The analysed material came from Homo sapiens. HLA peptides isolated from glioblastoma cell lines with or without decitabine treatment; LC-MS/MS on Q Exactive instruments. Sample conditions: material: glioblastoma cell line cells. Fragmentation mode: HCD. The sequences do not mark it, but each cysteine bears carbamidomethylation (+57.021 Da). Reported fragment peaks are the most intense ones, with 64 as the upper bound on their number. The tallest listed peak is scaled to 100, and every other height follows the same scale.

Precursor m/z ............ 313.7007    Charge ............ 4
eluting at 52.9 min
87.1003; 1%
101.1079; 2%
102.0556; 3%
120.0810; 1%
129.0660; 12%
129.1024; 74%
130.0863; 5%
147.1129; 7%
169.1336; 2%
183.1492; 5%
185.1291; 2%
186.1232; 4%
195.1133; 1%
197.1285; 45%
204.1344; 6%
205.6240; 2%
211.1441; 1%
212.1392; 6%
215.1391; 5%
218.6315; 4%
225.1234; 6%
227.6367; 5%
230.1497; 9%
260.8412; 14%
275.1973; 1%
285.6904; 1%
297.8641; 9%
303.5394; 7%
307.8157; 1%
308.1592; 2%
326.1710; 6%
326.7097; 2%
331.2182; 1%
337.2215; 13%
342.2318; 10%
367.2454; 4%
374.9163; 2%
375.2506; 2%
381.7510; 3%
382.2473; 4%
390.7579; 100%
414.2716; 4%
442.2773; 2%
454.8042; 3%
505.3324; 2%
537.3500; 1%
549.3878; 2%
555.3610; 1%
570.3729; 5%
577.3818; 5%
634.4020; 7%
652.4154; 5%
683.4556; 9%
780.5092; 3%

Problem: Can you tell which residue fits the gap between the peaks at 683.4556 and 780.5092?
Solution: The gap equals 97.0536 and corresponds to proline (P), which has a residue mass of 97.0528.

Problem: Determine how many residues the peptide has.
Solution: 11 amino acid residues.

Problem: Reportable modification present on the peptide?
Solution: No, none to report.

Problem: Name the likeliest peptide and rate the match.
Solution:
- EITKPLRPLGK, 0.99

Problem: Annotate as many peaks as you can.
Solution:
147.1129 y1 +K
204.1344 y2 +G
414.2716 y4 +PL
570.3729 y5 +R
285.6904 y5++
683.4556 y6 +L
342.2318 y6++
780.5092 y7 +P
390.7579 y7++
260.8412 y7+++
454.8042 y8++ +K
303.5394 y8+++
505.3324 y9++ +T
337.2215 y9+++
374.9163 y10+++ +I
129.1024 y1-H2O
130.0863 y1-NH3
186.1232 y2-H2O
382.2473 y7-NH3++
225.1234 b2-H2O
326.1710 b3-H2O
227.6367 b4-H2O++
102.0556 a1
215.1391 a2
183.1492 int(PL-CO)
211.1441 int(PL)
212.1392 int(TK-H2O)
230.1497 int(TK)
367.2454 int(PLR)
577.3818 int(PLRPL)
634.4020 int(PLRPLG)
101.1079 imm(K)
375.2506 y10+++ isotope

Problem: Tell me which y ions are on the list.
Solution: y1, y2, y4, y5, y6, y7, y8, y9 and y10.

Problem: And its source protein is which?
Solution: Eukaryotic translation initiation factor 4 gamma 1 (EIF4G1, Q04637), residues 1361 to 1371.

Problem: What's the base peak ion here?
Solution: You are looking at y7++ at m/z 390.7579, which corresponds to the last 7 residues (PLRPLGK), charge 2+.

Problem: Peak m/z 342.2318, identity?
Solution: Identity of m/z 342.2318: y6++ - the last 6 residues (LRPLGK), charge 2+.